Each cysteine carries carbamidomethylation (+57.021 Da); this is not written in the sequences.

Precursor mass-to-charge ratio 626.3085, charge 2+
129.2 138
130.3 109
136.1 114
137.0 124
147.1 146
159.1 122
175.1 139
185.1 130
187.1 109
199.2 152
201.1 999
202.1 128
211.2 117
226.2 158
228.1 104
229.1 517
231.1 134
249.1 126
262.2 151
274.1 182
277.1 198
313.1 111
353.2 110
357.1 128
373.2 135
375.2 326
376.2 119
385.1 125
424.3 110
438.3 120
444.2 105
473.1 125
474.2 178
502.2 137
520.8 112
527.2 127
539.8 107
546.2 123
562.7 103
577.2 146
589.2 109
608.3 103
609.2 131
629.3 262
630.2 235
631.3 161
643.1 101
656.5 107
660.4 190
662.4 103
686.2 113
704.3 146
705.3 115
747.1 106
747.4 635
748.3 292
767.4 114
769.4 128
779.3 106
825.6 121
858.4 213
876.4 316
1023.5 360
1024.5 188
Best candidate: DLFESGEVLDK
Probability correct: 0.99
Modified residues: none
Elemental formula: C55H86N12O21
Calculated mass: 1250.6030 Da
Share of listed intensity explained: 43%
Backbone bonds with an ion: 8 of 10
Observed mass: 1250.602 Da
Annotation: y1 = 147.1; a2 = 201.1; b2-H2O = 211.2; b2 = 229.1; y2 = 262.2; y3 = 375.2; b3 = 376.2; y4 = 474.2; y6 = 660.4; y7 = 747.4; y7 iso1 = 748.3; y8-H2O = 858.4; y8 = 876.4; y9 = 1023.5; y9 iso1 = 1024.5

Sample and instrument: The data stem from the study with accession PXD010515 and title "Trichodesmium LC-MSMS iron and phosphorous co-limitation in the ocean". The sample material stems from Trichodesmium erythraeum IMS101. Peptides were generated by digestion with trypsin. For these measurements the instrument was Orbitrap Fusion. Low-resolution MS/MS; allow 0.5 m/z on fragment masses.